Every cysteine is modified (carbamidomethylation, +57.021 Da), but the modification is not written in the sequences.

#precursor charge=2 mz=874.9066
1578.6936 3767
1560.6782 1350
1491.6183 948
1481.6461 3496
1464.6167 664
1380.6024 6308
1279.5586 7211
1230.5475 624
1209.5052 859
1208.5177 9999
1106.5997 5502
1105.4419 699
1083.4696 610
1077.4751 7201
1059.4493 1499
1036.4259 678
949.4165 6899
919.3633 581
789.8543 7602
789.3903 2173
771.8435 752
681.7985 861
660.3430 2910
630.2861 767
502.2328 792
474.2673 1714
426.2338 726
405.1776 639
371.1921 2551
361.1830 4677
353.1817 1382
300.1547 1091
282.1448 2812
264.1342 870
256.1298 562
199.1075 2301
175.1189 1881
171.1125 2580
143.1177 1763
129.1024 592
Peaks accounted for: 175.1189 y1; 361.1830 y3; 474.2673 y4; 660.3430 y5; 789.3903 y6; 949.4165 y7; 1077.4751 y8; 1208.5177 y9; 1279.5586 y10; 1380.6024 y11; 1481.6461 y12; 1578.6936 y13; 789.8543 y13 2+; 171.1125 b2; 681.7985 y11-H2O 2+; 1464.6167 y12-NH3; 1560.6782 y13-H2O; 143.1177 a2; 199.1075 internal PT; 282.1448 internal PTT-H2O; 300.1547 internal PTT; 371.1921 internal PTTA; 405.1776 internal TTAM; 502.2328 internal PTTAM; 630.2861 internal PTTAMQ
Rank 1: AVPTTAMQCEWLGER [99%]
Monoisotopic mass: 1747.8022 Da
Bond coverage: 12 of 14
Taxon: Sordaria macrospora
Stretches of unproven order: A1-V2, G13-E14

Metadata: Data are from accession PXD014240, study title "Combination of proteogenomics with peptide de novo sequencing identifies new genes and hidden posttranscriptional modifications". The analysed material came from Sordaria macrospora. The sample: strain: R19027 (wild type); genotype: wild type; genome: PRJNA391581; material: mycelium; time: 7 days; medium: BMM liquid medium; method: trypsin digestion, pH 8. Digestion: trypsin.